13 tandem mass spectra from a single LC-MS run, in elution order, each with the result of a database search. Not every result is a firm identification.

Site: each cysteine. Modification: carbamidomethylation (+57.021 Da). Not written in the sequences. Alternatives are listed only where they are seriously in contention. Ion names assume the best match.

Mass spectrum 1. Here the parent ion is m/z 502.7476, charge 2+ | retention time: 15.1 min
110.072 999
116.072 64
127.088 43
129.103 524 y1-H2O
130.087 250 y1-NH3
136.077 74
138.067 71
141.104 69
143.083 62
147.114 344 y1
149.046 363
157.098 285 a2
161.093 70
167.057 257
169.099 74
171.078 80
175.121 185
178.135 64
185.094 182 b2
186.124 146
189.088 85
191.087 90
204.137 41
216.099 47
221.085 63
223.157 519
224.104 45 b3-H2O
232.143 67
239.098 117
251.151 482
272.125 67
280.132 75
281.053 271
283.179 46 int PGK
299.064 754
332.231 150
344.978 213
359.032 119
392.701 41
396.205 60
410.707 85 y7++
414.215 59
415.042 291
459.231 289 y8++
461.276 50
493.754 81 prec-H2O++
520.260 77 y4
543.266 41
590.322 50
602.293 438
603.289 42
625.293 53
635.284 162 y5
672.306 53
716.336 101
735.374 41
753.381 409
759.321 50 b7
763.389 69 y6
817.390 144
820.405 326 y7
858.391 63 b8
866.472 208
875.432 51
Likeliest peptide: SPGKDCNVK
Conf.: 99%
Could also be: none close

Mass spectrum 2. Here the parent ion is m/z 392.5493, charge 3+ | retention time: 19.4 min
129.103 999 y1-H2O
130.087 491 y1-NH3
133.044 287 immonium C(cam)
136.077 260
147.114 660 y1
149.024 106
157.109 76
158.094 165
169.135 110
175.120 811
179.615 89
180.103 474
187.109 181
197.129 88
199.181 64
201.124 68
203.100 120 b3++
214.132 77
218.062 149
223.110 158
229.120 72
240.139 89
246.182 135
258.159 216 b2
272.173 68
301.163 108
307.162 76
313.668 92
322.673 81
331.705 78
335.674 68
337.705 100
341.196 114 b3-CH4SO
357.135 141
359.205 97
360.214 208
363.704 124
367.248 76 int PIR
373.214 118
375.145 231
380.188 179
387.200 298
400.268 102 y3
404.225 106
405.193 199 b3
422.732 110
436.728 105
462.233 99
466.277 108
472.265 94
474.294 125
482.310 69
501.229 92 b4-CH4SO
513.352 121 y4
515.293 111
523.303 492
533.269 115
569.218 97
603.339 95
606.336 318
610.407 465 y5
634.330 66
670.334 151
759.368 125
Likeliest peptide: RTM[Oxidation]CPIRPK via the M+1 peak
Conf.: 99%
Could also be: none close

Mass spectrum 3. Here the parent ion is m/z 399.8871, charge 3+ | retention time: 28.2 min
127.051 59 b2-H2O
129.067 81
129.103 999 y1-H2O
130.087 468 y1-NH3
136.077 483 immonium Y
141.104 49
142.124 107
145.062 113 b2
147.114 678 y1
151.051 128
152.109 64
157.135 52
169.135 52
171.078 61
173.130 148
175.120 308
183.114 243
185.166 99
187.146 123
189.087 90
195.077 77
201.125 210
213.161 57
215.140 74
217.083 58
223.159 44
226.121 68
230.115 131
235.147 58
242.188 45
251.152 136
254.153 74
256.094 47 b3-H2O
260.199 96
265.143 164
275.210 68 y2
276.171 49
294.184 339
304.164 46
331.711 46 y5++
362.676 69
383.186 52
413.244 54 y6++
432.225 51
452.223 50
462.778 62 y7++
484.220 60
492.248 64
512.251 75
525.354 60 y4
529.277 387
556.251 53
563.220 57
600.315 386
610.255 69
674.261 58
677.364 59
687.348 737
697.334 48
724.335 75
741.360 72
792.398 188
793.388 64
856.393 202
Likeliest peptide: GSEVYHHLKK
Conf.: 99%
Could also be: none close

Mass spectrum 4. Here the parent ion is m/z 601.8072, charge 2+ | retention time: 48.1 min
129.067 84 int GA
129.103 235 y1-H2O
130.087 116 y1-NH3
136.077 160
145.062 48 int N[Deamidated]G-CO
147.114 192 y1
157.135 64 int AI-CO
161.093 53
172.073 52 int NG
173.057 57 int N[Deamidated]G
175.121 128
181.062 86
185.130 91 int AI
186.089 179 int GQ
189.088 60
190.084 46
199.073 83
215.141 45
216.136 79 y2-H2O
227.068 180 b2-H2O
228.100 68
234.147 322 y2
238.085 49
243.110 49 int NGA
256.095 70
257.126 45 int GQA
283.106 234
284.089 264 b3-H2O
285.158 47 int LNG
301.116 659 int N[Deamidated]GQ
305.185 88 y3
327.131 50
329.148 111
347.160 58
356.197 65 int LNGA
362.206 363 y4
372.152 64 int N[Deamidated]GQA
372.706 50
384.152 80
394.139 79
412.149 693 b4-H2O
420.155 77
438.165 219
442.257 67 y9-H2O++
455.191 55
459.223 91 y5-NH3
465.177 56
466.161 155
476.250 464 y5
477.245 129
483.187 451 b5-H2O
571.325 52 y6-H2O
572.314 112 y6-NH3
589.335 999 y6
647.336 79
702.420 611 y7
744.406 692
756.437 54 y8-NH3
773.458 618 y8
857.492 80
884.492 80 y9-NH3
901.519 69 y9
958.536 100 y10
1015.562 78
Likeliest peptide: EN[Deamidated]GQAILNGASK
Conf.: 98%
Could also be: none close

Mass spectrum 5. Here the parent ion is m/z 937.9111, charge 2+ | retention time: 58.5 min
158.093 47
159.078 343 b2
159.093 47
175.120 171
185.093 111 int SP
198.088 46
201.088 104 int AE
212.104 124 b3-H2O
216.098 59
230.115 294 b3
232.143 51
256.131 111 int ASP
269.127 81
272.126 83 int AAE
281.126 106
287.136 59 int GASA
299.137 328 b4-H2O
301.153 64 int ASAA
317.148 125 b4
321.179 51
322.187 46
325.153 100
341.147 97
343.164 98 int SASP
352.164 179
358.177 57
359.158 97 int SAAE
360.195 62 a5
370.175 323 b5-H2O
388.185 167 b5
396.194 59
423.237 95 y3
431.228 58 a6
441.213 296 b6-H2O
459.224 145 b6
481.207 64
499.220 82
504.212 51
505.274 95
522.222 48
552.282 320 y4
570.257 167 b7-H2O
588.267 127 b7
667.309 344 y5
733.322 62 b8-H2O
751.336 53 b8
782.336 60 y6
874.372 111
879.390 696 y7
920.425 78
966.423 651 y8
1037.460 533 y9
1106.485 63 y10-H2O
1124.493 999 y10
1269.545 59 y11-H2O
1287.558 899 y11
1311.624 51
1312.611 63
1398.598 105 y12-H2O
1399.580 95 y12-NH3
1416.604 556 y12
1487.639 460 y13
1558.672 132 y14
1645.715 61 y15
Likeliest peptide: TGASAAEYSASPDDET[Formyl]FK
Conf.: 80%
Could also be: none close

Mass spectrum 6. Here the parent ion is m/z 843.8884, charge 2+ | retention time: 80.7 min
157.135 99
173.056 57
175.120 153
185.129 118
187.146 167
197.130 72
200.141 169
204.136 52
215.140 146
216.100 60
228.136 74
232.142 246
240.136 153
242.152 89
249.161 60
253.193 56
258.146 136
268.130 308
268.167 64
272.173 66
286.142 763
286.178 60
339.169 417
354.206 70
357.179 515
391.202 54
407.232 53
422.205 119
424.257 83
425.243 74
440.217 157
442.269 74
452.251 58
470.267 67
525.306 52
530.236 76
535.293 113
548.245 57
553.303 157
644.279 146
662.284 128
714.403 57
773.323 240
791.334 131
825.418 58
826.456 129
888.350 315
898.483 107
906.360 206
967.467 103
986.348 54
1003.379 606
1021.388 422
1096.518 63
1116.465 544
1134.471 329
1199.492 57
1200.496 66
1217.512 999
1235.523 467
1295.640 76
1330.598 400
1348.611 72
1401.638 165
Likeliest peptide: no peptide assigned

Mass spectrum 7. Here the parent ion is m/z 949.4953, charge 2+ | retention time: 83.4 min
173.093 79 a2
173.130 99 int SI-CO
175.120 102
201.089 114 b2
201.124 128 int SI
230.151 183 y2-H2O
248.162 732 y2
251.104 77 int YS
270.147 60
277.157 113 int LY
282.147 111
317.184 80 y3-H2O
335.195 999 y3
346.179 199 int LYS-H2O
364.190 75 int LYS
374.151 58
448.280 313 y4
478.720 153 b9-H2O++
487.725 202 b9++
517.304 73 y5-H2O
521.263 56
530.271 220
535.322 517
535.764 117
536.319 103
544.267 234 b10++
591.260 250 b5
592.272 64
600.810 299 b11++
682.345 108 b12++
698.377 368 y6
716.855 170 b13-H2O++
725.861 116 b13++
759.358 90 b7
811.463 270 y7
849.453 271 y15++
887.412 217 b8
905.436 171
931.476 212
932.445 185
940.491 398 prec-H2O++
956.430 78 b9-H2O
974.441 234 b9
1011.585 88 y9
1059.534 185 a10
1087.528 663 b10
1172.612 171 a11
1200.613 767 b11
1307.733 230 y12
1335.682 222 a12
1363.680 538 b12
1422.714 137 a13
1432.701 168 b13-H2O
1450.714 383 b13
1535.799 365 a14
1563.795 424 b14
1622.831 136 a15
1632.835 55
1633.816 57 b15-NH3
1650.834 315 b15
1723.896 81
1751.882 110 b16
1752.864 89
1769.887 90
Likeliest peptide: AEAM[Dioxidation]RPAQSILYSLSTK
Conf.: 85%
Could also be: none close

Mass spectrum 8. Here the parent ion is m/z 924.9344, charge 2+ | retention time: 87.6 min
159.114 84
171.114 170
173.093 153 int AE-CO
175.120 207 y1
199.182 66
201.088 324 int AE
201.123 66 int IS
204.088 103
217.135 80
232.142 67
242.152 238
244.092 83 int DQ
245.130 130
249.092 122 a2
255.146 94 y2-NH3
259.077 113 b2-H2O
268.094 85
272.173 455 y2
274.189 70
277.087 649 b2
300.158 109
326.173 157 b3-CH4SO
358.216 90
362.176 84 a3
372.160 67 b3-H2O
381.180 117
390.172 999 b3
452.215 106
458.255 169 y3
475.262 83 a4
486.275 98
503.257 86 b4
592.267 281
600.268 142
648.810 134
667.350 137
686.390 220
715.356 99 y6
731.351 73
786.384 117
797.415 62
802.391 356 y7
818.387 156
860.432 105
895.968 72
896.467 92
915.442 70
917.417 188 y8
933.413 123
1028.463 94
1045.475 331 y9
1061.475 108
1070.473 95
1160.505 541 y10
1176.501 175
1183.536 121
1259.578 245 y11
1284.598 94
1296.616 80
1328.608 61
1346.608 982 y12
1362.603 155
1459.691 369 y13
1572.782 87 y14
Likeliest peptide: M[Oxidation]ELISVDQDSGAEWPR
Conf.: 99%
Could also be: none close

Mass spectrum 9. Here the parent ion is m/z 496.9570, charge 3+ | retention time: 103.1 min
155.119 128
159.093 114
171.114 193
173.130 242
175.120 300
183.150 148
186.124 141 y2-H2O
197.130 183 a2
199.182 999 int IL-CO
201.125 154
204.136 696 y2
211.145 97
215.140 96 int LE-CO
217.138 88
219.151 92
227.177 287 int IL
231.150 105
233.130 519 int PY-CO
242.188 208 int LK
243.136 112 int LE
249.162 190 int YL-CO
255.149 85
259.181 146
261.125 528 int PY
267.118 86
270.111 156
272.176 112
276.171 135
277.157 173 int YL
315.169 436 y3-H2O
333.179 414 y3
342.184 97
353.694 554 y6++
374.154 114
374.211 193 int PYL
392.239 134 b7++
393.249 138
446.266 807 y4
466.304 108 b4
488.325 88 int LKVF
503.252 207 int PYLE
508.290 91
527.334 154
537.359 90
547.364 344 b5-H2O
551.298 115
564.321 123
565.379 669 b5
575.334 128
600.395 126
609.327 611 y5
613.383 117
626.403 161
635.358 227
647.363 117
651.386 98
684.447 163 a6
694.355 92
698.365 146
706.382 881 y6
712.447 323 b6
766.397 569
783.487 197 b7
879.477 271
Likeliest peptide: [Glu->pyro-Glu]-EILKVFAPYLEGK
Conf.: 40%
Could also be: none close

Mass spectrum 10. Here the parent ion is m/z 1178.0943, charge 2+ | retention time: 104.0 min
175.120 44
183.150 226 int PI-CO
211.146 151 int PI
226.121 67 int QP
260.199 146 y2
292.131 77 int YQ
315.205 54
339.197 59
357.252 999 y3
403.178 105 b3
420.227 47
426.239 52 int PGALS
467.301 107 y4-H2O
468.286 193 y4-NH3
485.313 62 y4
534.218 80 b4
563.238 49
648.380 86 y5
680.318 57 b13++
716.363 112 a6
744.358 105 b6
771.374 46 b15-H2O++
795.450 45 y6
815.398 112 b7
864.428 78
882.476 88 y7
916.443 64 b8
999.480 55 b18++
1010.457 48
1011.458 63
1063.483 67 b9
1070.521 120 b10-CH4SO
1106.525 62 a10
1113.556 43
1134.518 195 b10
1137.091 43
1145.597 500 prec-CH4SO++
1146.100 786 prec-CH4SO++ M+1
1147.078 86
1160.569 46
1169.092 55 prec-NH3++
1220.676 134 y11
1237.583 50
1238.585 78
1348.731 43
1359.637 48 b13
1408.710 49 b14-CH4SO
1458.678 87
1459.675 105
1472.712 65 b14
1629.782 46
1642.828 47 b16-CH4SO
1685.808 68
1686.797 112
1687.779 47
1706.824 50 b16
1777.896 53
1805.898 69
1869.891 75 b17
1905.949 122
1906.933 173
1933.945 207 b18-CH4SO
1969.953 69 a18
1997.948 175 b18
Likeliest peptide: MRDMPIATM[Oxidation]APGALSFYQPLK via the M+1 peak
Conf.: 99%
Could also be: none close

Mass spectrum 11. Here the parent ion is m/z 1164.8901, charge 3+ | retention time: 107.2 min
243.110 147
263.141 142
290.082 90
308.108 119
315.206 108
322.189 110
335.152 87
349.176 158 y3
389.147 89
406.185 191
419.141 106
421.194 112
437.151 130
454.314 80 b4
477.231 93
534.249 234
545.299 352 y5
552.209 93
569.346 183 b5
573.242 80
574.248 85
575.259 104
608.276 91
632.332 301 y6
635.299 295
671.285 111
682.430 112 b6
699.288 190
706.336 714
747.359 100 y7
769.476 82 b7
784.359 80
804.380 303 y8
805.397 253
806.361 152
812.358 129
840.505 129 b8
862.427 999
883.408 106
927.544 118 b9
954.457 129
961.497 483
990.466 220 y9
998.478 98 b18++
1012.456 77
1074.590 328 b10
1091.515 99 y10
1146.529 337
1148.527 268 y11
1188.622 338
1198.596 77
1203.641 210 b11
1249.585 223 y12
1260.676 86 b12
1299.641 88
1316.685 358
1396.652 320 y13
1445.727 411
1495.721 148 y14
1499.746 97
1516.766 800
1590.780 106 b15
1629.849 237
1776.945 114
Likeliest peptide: VRVVDLSASFEGSQDQNYVFTGTWGDSPVDSK via the M+2 peak
Conf.: 85%
Could also be: VRVVDLSASFEGSQDQN[Deamidated]YVFTGTWGDSPVDSK via the M+1 peak (10%)

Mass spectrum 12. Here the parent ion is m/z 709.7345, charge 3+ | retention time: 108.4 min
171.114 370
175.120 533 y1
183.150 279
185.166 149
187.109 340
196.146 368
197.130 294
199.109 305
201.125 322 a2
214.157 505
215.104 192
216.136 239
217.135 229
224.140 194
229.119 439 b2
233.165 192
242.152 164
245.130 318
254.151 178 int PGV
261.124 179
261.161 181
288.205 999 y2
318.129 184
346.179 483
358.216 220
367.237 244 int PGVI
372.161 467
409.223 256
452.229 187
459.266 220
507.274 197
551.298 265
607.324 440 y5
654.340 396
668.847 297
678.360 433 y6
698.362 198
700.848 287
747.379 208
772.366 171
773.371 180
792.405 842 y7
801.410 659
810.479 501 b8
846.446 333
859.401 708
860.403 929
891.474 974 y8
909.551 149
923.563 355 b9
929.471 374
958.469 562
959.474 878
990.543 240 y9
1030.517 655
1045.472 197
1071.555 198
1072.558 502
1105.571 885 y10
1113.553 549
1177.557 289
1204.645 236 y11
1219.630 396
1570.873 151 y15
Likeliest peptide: IDLSKPGVIVN[Deamidated]VVNAGFDLR
Conf.: 99%
Could also be: none close

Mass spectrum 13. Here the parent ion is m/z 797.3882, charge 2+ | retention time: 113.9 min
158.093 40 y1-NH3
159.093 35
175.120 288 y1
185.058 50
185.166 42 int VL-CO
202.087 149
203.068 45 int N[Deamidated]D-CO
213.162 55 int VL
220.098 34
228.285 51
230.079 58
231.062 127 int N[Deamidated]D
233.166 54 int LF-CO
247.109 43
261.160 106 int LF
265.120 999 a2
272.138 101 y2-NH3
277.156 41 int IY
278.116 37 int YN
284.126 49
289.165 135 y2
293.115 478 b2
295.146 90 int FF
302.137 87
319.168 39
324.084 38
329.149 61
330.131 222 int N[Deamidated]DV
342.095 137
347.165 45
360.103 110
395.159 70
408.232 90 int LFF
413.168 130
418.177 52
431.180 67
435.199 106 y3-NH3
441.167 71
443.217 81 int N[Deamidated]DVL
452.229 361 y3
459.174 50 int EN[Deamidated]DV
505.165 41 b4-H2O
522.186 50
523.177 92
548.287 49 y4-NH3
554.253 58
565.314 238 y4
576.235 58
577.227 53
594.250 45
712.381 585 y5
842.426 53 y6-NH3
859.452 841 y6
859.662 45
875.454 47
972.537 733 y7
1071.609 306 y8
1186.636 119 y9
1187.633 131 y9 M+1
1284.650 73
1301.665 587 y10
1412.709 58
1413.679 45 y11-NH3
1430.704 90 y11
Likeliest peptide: YEN[Deamidated]DVLFFIYNR
Conf.: 95%
Could also be: none close

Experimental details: Biological source: Bombyx mori. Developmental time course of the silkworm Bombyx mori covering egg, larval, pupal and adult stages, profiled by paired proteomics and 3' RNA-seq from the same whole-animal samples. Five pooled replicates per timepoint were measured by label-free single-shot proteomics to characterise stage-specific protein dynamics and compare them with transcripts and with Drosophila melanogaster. Cryo-milled whole animals lysed in LDS/DTT, short NuPAGE gel run, in-gel trypsin digestion, C18 StageTips; 50 cm C18 nanoLC, Orbitrap Exploris 480, positive mode, top-20 DDA; MaxQuant LFQ. Sample details: material: whole animal; time: egg, freshly laid (white); stage: egg. Enzymatic digestion was performed using trypsin. Measured on Orbitrap Exploris 480 (HCD).